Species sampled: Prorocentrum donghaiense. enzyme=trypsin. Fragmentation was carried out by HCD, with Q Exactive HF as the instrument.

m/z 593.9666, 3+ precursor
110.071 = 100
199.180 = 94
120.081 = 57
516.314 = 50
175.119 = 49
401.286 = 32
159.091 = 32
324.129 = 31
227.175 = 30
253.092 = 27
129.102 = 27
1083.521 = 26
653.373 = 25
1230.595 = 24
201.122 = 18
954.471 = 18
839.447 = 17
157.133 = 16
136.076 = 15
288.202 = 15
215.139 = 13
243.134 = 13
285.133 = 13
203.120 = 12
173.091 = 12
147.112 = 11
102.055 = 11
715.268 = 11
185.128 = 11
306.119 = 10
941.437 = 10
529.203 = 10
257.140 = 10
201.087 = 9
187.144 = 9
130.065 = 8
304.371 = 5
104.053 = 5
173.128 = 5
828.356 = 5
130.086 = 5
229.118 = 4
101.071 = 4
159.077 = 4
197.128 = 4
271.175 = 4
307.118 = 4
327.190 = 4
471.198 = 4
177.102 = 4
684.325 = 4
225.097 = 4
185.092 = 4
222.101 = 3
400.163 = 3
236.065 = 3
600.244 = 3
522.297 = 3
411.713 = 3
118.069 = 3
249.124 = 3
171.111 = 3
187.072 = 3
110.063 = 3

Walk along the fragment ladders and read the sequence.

With m/z 593.9666 and charge 3+, the precursor has a neutral mass of 1778.878 Da.

y ladder (C-terminus first), start = water + proton (19.018):
y1 175.119: +156.101 = R
y2 288.202: +113.083 = L/I
y3 401.286: +113.084 = L/I
y4 516.314: +115.028 = D
y5 653.373: +137.059 = H
y6 839.447: +186.074 = W
y7 954.471: +115.024 = D
y8 1083.521: +129.050 = E
y9 1230.595: +147.074 = F
Last y ion to MH+: 549.29 = a gap, left open

From a start of one proton (1.007), the b ions read from the N-terminal end:
b2 227.175: +226.168 = possibly L/I + L/I
b(n) 941.437: +714.262 = a gap, left open

The complement of y 1230.595 lies 323.12 from b 227.175: possibly H + W

Result: <gap 226.168><gap 323.12>FEDWHDLLR, incomplete where a mass is shown. L = Leu or Ile.

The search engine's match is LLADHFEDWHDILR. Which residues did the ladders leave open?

LL weighs 226.168, for the gap of 226.168.
ADH weighs 323.123, for the gap of 323.12.
Total: 1778.874 Da calculated, 1778.878 Da from the precursor.

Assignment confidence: 99%
What each peak is: 102.055: imm E, 110.071: imm H, 120.081: imm F, 157.133: int. LA-CO, 159.077: int. AD-CO, 159.091: imm W, 175.119: y1+, 185.128: int. LA, 187.072: int. AD, 199.180: a2+, 201.122: int. DI-CO, 225.097: int. DH-CO, 227.175: b2+, 229.118: int. DI, 253.092: int. DH, 257.140: int. HF-CO, 271.175: y2-NH3+, 285.133: int. HF, 288.202: y2+, 324.129: int. ADH, 327.190: y5++, 400.163: int. DHF, 401.286: y3+, 411.713: y6-NH3++, 471.198: int. ADHF, 516.314: y4+, 529.203: int. DHFE, 653.373: y5+, 684.325: y10++, 839.447: y6+, 941.437: b8+, 954.471: y7+, 1083.521: y8+, 1230.595: y9+